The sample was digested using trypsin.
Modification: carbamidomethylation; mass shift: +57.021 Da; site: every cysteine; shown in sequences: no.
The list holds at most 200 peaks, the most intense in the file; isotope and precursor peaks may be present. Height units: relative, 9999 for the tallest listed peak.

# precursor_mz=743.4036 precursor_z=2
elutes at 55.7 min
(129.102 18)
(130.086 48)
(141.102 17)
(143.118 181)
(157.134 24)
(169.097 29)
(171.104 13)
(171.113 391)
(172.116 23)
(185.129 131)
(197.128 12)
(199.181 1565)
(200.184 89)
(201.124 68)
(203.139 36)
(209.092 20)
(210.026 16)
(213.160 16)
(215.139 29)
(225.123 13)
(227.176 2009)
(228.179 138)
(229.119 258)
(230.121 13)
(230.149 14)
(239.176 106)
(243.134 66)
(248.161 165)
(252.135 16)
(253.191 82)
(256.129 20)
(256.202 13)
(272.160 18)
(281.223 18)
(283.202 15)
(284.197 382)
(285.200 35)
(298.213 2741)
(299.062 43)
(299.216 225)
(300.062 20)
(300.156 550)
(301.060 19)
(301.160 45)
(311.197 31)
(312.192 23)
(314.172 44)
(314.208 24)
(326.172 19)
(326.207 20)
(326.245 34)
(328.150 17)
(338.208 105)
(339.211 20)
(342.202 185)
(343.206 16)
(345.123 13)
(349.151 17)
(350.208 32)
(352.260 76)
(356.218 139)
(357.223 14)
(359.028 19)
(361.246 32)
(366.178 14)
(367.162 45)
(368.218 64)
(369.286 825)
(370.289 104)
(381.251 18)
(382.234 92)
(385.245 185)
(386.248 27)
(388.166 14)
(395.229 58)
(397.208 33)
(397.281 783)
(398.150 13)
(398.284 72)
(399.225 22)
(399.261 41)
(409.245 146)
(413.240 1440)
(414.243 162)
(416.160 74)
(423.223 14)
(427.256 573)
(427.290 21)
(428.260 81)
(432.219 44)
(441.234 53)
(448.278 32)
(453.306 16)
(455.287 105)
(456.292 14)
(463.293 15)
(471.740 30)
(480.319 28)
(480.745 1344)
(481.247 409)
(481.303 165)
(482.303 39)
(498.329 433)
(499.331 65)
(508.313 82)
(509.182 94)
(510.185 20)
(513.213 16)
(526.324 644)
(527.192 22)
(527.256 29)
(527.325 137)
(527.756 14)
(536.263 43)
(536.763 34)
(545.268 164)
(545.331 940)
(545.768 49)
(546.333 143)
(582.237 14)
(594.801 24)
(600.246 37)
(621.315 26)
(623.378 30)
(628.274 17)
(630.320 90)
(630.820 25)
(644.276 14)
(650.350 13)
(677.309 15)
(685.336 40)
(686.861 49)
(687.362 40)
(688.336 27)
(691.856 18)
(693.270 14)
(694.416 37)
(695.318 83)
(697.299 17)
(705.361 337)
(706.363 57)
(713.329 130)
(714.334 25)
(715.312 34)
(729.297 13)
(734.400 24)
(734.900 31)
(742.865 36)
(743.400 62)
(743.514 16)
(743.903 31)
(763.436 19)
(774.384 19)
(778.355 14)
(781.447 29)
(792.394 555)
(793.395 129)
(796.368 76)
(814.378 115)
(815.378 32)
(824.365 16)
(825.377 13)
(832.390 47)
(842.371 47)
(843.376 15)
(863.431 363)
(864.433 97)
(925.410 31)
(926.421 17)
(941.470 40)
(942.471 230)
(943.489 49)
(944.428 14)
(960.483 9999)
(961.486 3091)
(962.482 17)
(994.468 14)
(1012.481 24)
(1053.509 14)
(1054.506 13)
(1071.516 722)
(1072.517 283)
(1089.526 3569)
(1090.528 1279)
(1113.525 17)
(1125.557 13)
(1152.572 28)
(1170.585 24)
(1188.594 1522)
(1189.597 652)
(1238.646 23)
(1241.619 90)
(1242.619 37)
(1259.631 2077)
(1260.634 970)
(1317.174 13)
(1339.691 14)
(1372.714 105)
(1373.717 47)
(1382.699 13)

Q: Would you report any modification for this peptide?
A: The answer is no.

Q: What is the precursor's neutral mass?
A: A neutral mass of 1484.793 Da follows from (m/z − 1.00728) × 2.

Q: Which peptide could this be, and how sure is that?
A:
1) ILAVEPASCPSLTK [firm]

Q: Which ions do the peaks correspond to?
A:
960.483	y9
1089.526	y10
961.486	y9 isotope
298.213	b3
1259.631	y12
227.176	b2
199.181	a2
1188.594	y11
413.240	int. LAVE
480.745	y9++
1090.528	y10 isotope
1260.634	y12 isotope
545.331	y5
369.286	a4
397.281	b4
1071.516	y10-H2O
1189.597	y11 isotope
526.324	b5
792.394	y7
300.156	int. AVE
498.329	a5
481.247	y9++ isotope
171.113	int. AV
284.197	int. LAV
863.431	y8
705.361	y6
1072.517	y10-H2O isotope
229.119	int. VE
942.471	y9-H2O
299.216	b3 isotope
143.118	int. AV-CO
248.161	y2
545.268	y10++
414.243	int. LAVE isotope
546.333	y5 isotope
228.179	b2 isotope
527.325	b5 isotope
185.129	int. LA
793.395	y7 isotope
1372.714	y13
370.289	a4 isotope
864.433	y8 isotope
630.320	y12++
1241.619	y12-H2O
200.184	a2 isotope
508.313	b5-H2O
416.160	int. PASC
398.284	b4 isotope
201.124	int. SL
499.331	a5 isotope
743.400	parent++
706.363	y6 isotope
545.768	y10++ isotope
686.861	y13++
130.086	y1-NH3
1373.717	y13 isotope
301.160	int. AVE isotope
432.219	y8++
536.263	y10-H2O++
687.362	y13++ isotope
941.470	b9
600.246	int. PASCPS
1242.619	y12-H2O isotope
694.416	b7
285.200	int. LAV isotope
536.763	y10-H2O++ isotope
397.208	int. AVEP
361.246	y3
448.278	y4
743.903	parent++ isotope
734.900	parent-H2O++ isotope
471.740	y9-H2O++
623.378	b6
781.447	b8
169.097	int. PA
215.139	int. LT
688.336	y6-NH3
621.315	y12-H2O++
630.820	y12++ isotope
594.801	y11++
1170.585	y11-H2O
734.400	parent-H2O++
157.134	int. LA-CO
172.116	int. AV isotope
1238.646	b12
399.225	int. PSLT
256.129	int. PAS
326.172	int. VEP
763.436	b8-H2O
774.384	y7-H2O
129.102	y1-H2O
962.482	y9 2nd isotope
141.102	int. PA-CO
513.213	int. PASCP
1339.691	b13
230.149	y2-H2O
1125.557	b11
230.121	int. VE isotope
345.123	int. SCP
197.128	int. LT-H2O